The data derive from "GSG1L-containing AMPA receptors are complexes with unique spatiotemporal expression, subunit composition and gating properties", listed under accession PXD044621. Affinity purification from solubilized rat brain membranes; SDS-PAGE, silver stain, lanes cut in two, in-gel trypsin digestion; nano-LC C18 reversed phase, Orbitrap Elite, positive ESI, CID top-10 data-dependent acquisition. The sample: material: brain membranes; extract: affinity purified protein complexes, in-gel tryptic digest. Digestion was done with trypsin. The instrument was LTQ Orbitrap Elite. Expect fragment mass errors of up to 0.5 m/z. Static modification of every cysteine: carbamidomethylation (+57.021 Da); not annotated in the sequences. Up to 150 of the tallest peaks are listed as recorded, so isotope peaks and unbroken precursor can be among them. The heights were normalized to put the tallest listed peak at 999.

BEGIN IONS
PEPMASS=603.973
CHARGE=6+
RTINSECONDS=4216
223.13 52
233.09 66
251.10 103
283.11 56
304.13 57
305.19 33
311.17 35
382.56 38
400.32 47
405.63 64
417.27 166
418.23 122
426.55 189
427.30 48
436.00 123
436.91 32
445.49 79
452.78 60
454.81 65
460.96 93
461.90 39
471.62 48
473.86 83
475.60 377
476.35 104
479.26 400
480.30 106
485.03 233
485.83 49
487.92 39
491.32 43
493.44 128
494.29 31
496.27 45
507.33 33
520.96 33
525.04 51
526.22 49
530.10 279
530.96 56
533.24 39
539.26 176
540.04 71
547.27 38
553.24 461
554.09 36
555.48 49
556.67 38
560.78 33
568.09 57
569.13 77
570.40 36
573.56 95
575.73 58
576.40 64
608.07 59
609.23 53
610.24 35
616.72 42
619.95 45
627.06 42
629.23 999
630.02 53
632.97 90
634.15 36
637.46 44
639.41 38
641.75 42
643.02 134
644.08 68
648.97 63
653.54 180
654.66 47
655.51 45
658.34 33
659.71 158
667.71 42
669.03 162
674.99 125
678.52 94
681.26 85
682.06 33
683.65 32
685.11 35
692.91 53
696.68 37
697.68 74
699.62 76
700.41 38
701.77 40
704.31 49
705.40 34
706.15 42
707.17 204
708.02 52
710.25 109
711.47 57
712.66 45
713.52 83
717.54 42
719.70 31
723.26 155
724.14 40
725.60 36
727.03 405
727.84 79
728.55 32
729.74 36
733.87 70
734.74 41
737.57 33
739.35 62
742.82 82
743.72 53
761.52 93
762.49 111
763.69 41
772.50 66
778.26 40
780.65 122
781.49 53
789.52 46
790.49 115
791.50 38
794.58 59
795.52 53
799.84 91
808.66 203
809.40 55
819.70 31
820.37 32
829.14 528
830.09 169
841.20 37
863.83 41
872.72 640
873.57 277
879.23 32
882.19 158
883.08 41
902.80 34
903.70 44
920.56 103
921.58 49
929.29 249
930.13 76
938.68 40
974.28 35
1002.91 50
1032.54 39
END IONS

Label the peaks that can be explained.
| m/z | ion |
|---|---|
| 496.27 | y4 |
| 710.25 | y6 +DV |
| 920.56 | y8 +PL |
| 460.96 | y8 2+ |
| 678.52 | y12 2+ |
| 707.17 | y13 2+ +G |
| 780.65 | y14 2+ +F |
| 829.14 | y15 2+ +P |
| 553.24 | y15 3+ |
| 872.72 | y16 2+ +S |
| 929.29 | y17 2+ +I |
| 669.03 | y18 3+ +F |
| 723.26 | y19 3+ +Y |
| 251.10 | b2 +HI |
| 479.26 | b4 +ID |
| 493.44 | b8 2+ |
| 573.56 | b9 2+ +C |
| 653.54 | b10 2+ +C |
| 727.03 | b11 2+ +F |
| 808.66 | b12 2+ +Y |
| 882.19 | b13 2+ +F |
| 480.30 | b4 iso1 |
| 921.58 | y8 iso1 |

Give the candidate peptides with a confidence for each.
HIIDNRVHCCFYFISPFGHGLKPLDVAFMK (secure, 99%)

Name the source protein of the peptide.
Septin-2 (Septin2, Q91Y81), residues 140 to 169 (other genes whose proteins hold it: 1).

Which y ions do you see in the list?
y4, y6, y8, y12, y13, y14, y15, y16, y17, y18 and y19.